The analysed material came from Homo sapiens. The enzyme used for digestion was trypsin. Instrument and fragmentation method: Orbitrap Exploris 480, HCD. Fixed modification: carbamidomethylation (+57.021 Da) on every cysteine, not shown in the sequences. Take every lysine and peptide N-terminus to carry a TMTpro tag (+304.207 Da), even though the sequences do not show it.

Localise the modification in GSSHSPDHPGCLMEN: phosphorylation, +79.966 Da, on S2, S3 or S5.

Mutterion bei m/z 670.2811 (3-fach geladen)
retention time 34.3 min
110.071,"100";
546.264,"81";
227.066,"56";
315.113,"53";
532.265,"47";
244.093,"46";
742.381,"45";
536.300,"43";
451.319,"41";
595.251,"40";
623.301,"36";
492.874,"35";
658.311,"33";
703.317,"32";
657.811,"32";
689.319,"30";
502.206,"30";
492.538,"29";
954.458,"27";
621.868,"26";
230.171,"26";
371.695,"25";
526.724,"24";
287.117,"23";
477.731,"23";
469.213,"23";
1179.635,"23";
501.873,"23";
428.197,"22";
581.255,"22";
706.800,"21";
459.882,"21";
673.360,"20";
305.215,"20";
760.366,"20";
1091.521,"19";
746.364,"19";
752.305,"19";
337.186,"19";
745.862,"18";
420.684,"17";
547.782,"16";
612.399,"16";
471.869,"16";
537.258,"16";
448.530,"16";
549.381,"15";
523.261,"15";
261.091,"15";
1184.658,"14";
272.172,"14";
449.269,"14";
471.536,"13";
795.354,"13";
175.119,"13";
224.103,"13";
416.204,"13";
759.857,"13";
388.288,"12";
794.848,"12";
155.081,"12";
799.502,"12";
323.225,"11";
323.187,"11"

Site assignment: S5 (GSSHS[Phospho]PDHPGCLMEN). Localization to S5 is in line with b4++ at 337.186, b3 at 536.300 and b4 at 673.360; localization to S3 is not. Ion(s) b4++ at 337.186, b3 at 536.300 and b4 at 673.360: match for S5, no match for S2.

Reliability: very strong, 99%
Ions assigned:
* 110.071 = imm(H)
* 546.264 = b8-H3PO4++
* 315.113 = internal PGC
* 244.093 = y2-H2O
* 742.381 = b5-H3PO4
* 536.300 = b3
* 595.251 = b8++
* 623.301 = b10-H3PO4++
* 703.317 = b11-H3PO4++
* 954.458 = b7-H3PO4
* 371.695 = b5-H3PO4++
* 526.724 = b7++
* 477.731 = b7-H3PO4++
* 469.213 = b6++
* 428.197 = internal PGCL
* 673.360 = b4
* 305.215 = tag ion
* 1091.521 = b8-H3PO4
* 752.305 = b11++
* 337.186 = b4++
* 420.684 = b5++
* 261.091 = internal ME
* 449.269 = b2
* 759.857 = b12-H3PO4++
* 155.081 = internal PG